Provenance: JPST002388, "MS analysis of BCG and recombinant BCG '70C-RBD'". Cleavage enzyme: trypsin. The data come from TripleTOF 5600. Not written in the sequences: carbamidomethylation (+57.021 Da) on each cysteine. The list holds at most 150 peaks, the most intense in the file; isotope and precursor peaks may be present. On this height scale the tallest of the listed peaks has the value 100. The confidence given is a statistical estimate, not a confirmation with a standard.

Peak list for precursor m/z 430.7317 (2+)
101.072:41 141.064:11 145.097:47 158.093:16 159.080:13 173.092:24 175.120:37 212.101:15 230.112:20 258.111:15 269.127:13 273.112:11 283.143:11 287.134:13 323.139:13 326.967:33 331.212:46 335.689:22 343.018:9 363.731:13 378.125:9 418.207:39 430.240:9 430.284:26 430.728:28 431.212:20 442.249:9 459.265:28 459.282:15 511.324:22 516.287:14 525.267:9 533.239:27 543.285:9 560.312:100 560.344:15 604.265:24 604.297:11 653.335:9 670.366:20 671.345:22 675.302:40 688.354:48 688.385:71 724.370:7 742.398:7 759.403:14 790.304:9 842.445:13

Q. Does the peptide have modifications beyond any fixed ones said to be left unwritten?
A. No, there is none to report.

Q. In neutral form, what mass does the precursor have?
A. Applying (m/z − 1.00728) × 2 yields 859.449 Da.

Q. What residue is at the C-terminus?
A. That is arginine (R).

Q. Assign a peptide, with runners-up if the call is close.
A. TAQTQGVR (prob. 99%)

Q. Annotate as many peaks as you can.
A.
101.07: imm. Q
145.10: a2
158.09: y1-17
173.09: b2
175.12: y1
212.10: internal QT-18
230.11: internal QT
269.13: internal TQG-18
283.14: b3-18
287.13: internal TQG
331.21: y3
335.69: y6-18^2
430.73: prec^2
442.25: y4-17
459.27: y4
543.29: y5-17
560.31: y5
670.37: y6-18
671.35: y6-17
688.39: y6
742.40: y7-17
759.40: y7

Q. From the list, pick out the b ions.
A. b2.

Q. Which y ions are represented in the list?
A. y1, y3, y4, y5, y6 and y7.

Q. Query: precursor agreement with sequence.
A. Calc. m/z 430.7329, error -2.7 ppm.